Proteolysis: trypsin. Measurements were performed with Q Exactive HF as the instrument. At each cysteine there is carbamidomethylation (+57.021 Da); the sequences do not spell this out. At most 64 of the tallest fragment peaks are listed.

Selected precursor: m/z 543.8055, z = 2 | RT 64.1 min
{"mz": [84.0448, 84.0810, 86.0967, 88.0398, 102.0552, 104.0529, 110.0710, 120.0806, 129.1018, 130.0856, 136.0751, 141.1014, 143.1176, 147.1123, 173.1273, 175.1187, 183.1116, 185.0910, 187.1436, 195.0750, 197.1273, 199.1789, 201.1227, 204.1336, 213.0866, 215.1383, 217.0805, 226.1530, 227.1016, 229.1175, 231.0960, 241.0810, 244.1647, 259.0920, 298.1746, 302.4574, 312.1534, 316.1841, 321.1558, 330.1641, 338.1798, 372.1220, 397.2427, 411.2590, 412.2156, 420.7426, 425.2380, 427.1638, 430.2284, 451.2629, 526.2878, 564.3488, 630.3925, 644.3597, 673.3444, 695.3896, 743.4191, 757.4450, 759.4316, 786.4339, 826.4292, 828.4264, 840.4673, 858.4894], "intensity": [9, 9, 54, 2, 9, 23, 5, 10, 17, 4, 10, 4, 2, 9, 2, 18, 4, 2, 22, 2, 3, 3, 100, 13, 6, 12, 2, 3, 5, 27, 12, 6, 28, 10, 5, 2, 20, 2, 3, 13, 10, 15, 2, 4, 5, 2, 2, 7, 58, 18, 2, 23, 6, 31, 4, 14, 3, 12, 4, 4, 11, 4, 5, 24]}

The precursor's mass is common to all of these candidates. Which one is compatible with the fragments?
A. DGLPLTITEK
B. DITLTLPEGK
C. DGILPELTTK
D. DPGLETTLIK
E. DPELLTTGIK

Best fit: B

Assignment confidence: almost certain
Annotation: 84.0448 (imm. E-H2O) | 84.0810 (imm. K-NH3) | 86.0967 (imm. L/I) | 88.0398 (a1) | 102.0552 (imm. E) | 129.1018 (y1-H2O) | 130.0856 (y1-NH3) | 147.1123 (y1) | 187.1436 (int. IT-CO) | 197.1273 (int. IT-H2O) | 201.1227 (a2) | 204.1336 (y2) | 215.1383 (int. IT) | 227.1016 (int. PE) | 229.1175 (b2) | 298.1746 (int. TLT-H2O) | 312.1534 (b3-H2O) | 316.1841 (int. TLT) | 330.1641 (b3) | 412.2156 (y4-H2O) | 420.7426 (y8-H2O²⁺) | 425.2380 (b4-H2O) | 430.2284 (y4) | 526.2878 (b5-H2O) | 644.3597 (y6) | 757.4450 (y7) | 858.4894 (y8)